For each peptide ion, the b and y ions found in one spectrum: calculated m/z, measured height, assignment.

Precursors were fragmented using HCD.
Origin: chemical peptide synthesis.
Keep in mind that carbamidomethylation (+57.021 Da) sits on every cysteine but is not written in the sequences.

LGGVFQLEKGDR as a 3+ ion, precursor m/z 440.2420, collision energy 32
1. 171.113   133 "b2"
2. 175.119   348 "y1"
3. 228.134   67 "b3"
4. 290.146   19 "y2"
5. 327.203   22 "b4"
6. 347.167   130 "y3"
7. 359.198   34 "y6(2+)"
8. 423.227   170 "y7(2+)"
9. 475.262   161 "y4"
10. 496.762   526 "y8(2+)"
11. 546.296   102 "y9(2+)"
12. 574.807   266 "y10(2+)"
13. 602.330   29 "b6"
14. 603.317   999 "y11(2+)"
15. 604.305   392 "y5"
16. 717.389   385 "y6"
17. 845.448   218 "y7"
18. 992.516   152 "y8"

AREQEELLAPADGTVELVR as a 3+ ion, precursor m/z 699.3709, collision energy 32
1. 175.119   72 "y1"
2. 228.146   17 "b2"
3. 274.187   25 "y2"
4. 357.188   10 "b3"
5. 372.170   79 "b6(2+)"
6. 387.271   63 "y3"
7. 428.712   153 "b7(2+)"
8. 485.247   79 "b4"
9. 485.254   79 "b8(2+)"
10. 516.314   88 "y4"
11. 520.772   25 "b9(2+)"
12. 528.788   661 "y10(2+)"
13. 564.306   83 "y11(2+)"
14. 614.289   58 "b5"
15. 615.382   111 "y5"
16. 716.430   52 "y6"
17. 743.332   357 "b6"
18. 773.452   386 "y7"
19. 856.416   706 "b7"
20. 870.462   29 "y16(2+)"
21. 888.479   421 "y8"
22. 959.516   311 "y9"
23. 969.500   399 "b8"
24. 1040.537   722 "b9"
25. 1056.568   999 "y10"
26. 1127.605   139 "y11"
27. 1208.627   8 "b11"
28. 1240.690   19 "y12"

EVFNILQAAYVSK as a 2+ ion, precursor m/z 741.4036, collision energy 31
1. 147.113   153 "y1"
2. 229.118   434 "b2"
3. 234.145   276 "y2"
4. 333.213   184 "y3"
5. 376.187   135 "b3"
6. 490.230   223 "b4"
7. 496.277   259 "y4"
8. 567.314   197 "y5"
9. 603.314   178 "b5"
10. 638.351   406 "y6"
11. 716.398   47 "b6"
12. 766.409   541 "y7"
13. 879.493   999 "y8"
14. 915.493   36 "b8"
15. 992.578   240 "y9"
16. 1106.620   253 "y10"
17. 1253.689   209 "y11"

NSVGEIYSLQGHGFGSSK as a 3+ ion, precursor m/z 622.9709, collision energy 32
1. 147.113   681 "y1"
2. 202.082   999 "b2"
3. 234.145   108 "y2"
4. 263.137   70 "y5(2+)"
5. 321.177   62 "y3"
6. 358.172   115 "b4"
7. 378.198   255 "y4"
8. 388.688   66 "y8(2+)"
9. 452.717   89 "y9(2+)"
10. 487.215   66 "b5"
11. 509.259   207 "y10(2+)"
12. 525.267   155 "y5"
13. 552.775   551 "y11(2+)"
14. 582.288   633 "y6"
15. 600.299   156 "b6"
16. 634.307   939 "y12(2+)"
17. 690.849   554 "y13(2+)"
18. 719.347   377 "y7"
19. 745.357   120 "b14(2+)"
20. 755.370   259 "y14(2+)"
21. 776.369   779 "y8"
22. 783.881   625 "y15(2+)"
23. 833.415   308 "y16(2+)"
24. 904.427   379 "y9"
25. 1017.511   323 "y10"
26. 1104.543   487 "y11"
27. 1267.607   387 "y12"

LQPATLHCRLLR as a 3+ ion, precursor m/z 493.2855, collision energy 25
1. 175.119   6 "y1"
2. 242.150   114 "b2"
3. 288.203   1 "y2"
4. 339.203   1 "b3"
5. 359.213   1 "y5(2+)"
6. 401.287   1 "y3"
7. 410.240   1 "b4"
8. 427.743   2 "y6(2+)"
9. 484.285   2 "y7(2+)"
10. 534.808   12 "y8(2+)"
11. 570.327   16 "y9(2+)"
12. 618.853   999 "y10(2+)"
13. 682.883   6 "y11(2+)"

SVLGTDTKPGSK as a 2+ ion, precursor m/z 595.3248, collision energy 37
1. 147.113   62 "y1"
2. 187.108   653 "b2"
3. 234.145   49 "y2"
4. 291.166   51 "y3"
5. 300.192   39 "b3"
6. 309.184   21 "y6(2+)"
7. 357.213   11 "b4"
8. 366.698   32 "y7(2+)"
9. 388.219   999 "y4"
10. 417.222   82 "y8(2+)"
11. 445.733   139 "y9(2+)"
12. 502.275   113 "y10(2+)"
13. 516.314   116 "y5"
14. 551.809   4 "y11(2+)"
15. 617.362   258 "y6"
16. 732.389   173 "y7"
17. 833.436   134 "y8"
18. 890.458   453 "y9"
19. 1003.542   222 "y10"

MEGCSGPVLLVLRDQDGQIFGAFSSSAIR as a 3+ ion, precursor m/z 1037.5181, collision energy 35
1. 175.119   966 "y1"
2. 261.090   928 "b2"
3. 318.112   492 "b3"
4. 533.304   213 "y5"
5. 620.336   305 "y6"
6. 767.405   368 "y7"
7. 838.442   165 "y8"
8. 895.463   937 "y9"
9. 927.958   180 "y17(2+)"
10. 984.500   470 "y18(2+)"
11. 1034.035   320 "y19(2+)"
12. 1042.532   999 "y10"
13. 1090.577   674 "y20(2+)"
14. 1147.119   542 "y21(2+)"
15. 1155.616   485 "y11"
16. 1196.653   199 "y22(2+)"
17. 1245.179   841 "y23(2+)"
18. 1256.638   343 "b12"
19. 1273.690   920 "y24(2+)"
20. 1317.206   874 "y25(2+)"
21. 1340.696   881 "y13"
22. 1397.221   217 "y26(2+)"
23. 1425.732   561 "y27(2+)"

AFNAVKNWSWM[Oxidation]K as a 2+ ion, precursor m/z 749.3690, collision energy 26
1. 147.113   285 "y1"
2. 219.113   266 "b2"
3. 294.148   548 "y2"
4. 333.156   619 "b3"
5. 404.193   999 "b4"
6. 480.228   279 "y3"
7. 498.242   19 "y7(2+)"
8. 503.261   534 "b5"
9. 509.759   23 "b9(2+)"
10. 547.776   18 "y8(2+)"
11. 567.260   353 "y4"
12. 583.295   148 "y9(2+)"
13. 602.799   62 "b10(2+)"
14. 640.316   781 "y10(2+)"
15. 676.316   35 "b11(2+)"
16. 713.850   285 "y11(2+)"
17. 745.399   181 "b7"
18. 753.339   225 "y5"
19. 867.382   627 "y6"
20. 931.478   557 "b8"
21. 995.477   945 "y7"
22. 1018.510   201 "b9"
23. 1094.545   516 "y8"
24. 1165.582   239 "y9"
25. 1204.590   141 "b10"
26. 1279.625   137 "y10"
27. 1351.625   67 "b11"

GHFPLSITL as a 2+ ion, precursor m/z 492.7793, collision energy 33
1. 132.102   512 "y1"
2. 195.088   511 "b2"
3. 233.150   999 "y2"
4. 320.166   43 "b6(2+)"
5. 342.156   962 "b3"
6. 346.234   7 "y3"
7. 376.708   8 "b7(2+)"
8. 427.232   161 "b8(2+)"
9. 439.209   53 "b4"
10. 552.293   138 "b5"
11. 639.325   313 "b6"
12. 752.409   258 "b7"
13. 853.457   52 "b8"

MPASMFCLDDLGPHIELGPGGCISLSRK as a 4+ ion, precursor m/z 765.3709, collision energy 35
1. 147.113   61 "y1"
2. 229.101   94 "b2"
3. 252.169   18 "y4(2+)"
4. 295.685   66 "y5(2+)"
5. 300.138   272 "b3"
6. 303.214   33 "y2"
7. 352.227   40 "y6(2+)"
8. 387.170   191 "b4"
9. 390.246   168 "y3"
10. 432.242   32 "y7(2+)"
11. 460.753   36 "y8(2+)"
12. 489.263   14 "y9(2+)"
13. 503.330   210 "y4"
14. 518.210   61 "b5"
15. 537.790   139 "y10(2+)"
16. 566.301   72 "y11(2+)"
17. 590.362   999 "y5"
18. 622.843   17 "y12(2+)"
19. 631.012   16 "y18(3+)"
20. 665.279   49 "b6"
21. 669.354   15 "y19(3+)"
22. 687.364   23 "y13(2+)"
23. 703.446   318 "y6"
24. 743.906   21 "y14(2+)"
25. 786.836   55 "b14(2+)"
26. 812.435   25 "y15(2+)"
27. 825.309   27 "b7"
28. 843.378   39 "b15(2+)"
29. 860.962   39 "y16(2+)"
30. 863.477   99 "y7"
31. 889.473   53 "y17(2+)"
32. 907.899   54 "b16(2+)"
33. 920.498   115 "y8"
34. 946.015   61 "y18(2+)"
35. 964.441   24 "b17(2+)"
36. 977.520   162 "y9"
37. 992.952   54 "b18(2+)"
38. 1003.528   79 "y19(2+)"
39. 1061.042   58 "y20(2+)"
40. 1074.572   94 "y10"
41. 1117.583   74 "y21(2+)"
42. 1131.594   156 "y11"
43. 1197.599   44 "y22(2+)"
44. 1244.678   51 "y12"
45. 1271.133   26 "y23(2+)"
46. 1373.721   100 "y13"
47. 1486.805   29 "y14"
48. 1623.864   12 "y15"
49. 1685.748   18 "b15"

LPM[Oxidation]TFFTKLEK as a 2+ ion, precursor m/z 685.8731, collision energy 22
1. 147.113   74 "y1"
2. 211.144   44 "b2"
3. 276.155   50 "y2"
4. 358.180   37 "b3"
5. 383.229   14 "y6(2+)"
6. 389.239   31 "y3"
7. 459.227   40 "b4"
8. 517.334   19 "y4"
9. 580.805   253 "y9(2+)"
10. 606.296   35 "b5"
11. 612.820   56 "b10(2+)"
12. 618.382   35 "y5"
13. 629.331   999 "y10(2+)"
14. 753.364   13 "b6"
15. 765.451   88 "y6"
16. 854.412   12 "b7"
17. 912.519   64 "y7"
18. 982.507   22 "b8"
19. 1013.567   89 "y8"
20. 1095.591   41 "b9"
21. 1160.602   71 "y9"
22. 1224.633   63 "b10"

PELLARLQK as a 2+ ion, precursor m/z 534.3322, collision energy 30
1. 147.113   144 "y1"
2. 227.103   928 "b2"
3. 275.171   32 "y2"
4. 340.187   421 "b3"
5. 340.708   15 "b6(2+)"
6. 388.255   36 "y3"
7. 421.285   134 "y7(2+)"
8. 453.271   57 "b4"
9. 461.279   117 "b8(2+)"
10. 485.806   124 "y8(2+)"
11. 544.357   87 "y4"
12. 615.394   477 "y5"
13. 680.409   78 "b6"
14. 728.478   607 "y6"
15. 793.493   77 "b7"
16. 841.562   999 "y7"
17. 921.552   137 "b8"
18. 970.604   498 "y8"

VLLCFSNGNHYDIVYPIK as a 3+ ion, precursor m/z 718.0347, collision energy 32
1. 147.113   315 "y1"
2. 213.160   891 "b2"
3. 260.197   87 "y2"
4. 326.244   78 "b3"
5. 357.250   999 "y3"
6. 520.313   377 "y4"
7. 574.311   34 "y9(2+)"
8. 619.381   73 "y5"
9. 659.843   29 "y11(2+)"
10. 710.819   26 "b12(2+)"
11. 716.865   110 "y12(2+)"
12. 732.465   34 "y6"
13. 760.381   245 "y13(2+)"
14. 833.915   429 "y14(2+)"
15. 834.418   393 "b7"
16. 847.492   34 "y7"
17. 913.930   519 "y15(2+)"
18. 970.472   295 "y16(2+)"
19. 1005.482   29 "b9"
20. 1010.556   121 "y8"
21. 1318.679   29 "y11"
22. 1420.631   77 "b12"

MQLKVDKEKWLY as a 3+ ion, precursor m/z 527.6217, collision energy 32
1. 182.081   999 "y1"
2. 260.106   712 "b2"
3. 295.165   241 "y2"
4. 373.190   141 "b3"
5. 433.742   62 "y6(2+)"
6. 481.245   29 "y3"
7. 486.763   17 "b8(2+)"
8. 491.256   31 "y7(2+)"
9. 540.790   41 "y8(2+)"
10. 550.810   104 "b9(2+)"
11. 600.354   140 "b5"
12. 604.837   261 "y9(2+)"
13. 609.340   142 "y4"
14. 643.850   252 "b10(2+)"
15. 661.379   691 "y10(2+)"
16. 700.392   410 "b11(2+)"
17. 715.381   88 "b6"
18. 725.409   354 "y11(2+)"
19. 738.382   117 "y5"
20. 866.477   140 "y6"
21. 972.518   37 "b8"
22. 981.504   158 "y7"
23. 1080.572   219 "y8"
24. 1100.613   31 "b9"
25. 1208.667   55 "y9"